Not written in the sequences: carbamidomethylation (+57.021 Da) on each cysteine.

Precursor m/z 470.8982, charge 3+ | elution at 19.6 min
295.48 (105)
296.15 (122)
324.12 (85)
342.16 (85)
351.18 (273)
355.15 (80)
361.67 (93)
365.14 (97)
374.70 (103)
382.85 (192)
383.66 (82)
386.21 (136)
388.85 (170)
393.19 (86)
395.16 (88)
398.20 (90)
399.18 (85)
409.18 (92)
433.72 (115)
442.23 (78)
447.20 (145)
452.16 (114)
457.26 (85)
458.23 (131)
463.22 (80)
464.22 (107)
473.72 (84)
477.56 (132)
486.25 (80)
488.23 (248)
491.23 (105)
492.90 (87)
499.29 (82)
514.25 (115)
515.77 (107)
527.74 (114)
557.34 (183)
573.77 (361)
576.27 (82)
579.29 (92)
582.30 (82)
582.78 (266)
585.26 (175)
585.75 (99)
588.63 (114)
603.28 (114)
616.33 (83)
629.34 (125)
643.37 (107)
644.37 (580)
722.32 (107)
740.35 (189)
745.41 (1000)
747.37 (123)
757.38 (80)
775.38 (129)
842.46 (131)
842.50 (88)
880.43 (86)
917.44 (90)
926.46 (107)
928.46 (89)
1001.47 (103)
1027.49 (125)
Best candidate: FVHTSVHGVGHSF 0.85
Precursor mass error: -8.0 ppm
Matched intensity: 16%
Bonds covered: 4 of 12
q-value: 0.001
Measured neutral mass: 1409.673 Da
Residues whose order the peaks leave open: F1-V2, T4-V6, H7-V9, G10-F13
Annotation: y7-H2O++ = 361.67 | y11+++ = 388.85 | y4 = 447.20 | y10++ = 514.25 | y11-H2O++ = 573.77 | y11++ = 582.78 | y7 = 740.35 | y10 = 1027.49

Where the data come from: The specimen is from Homo sapiens. Sample conditions: material: esophagogastric junction tissue. Digestion was done with trypsin. The instrument used was autoflex.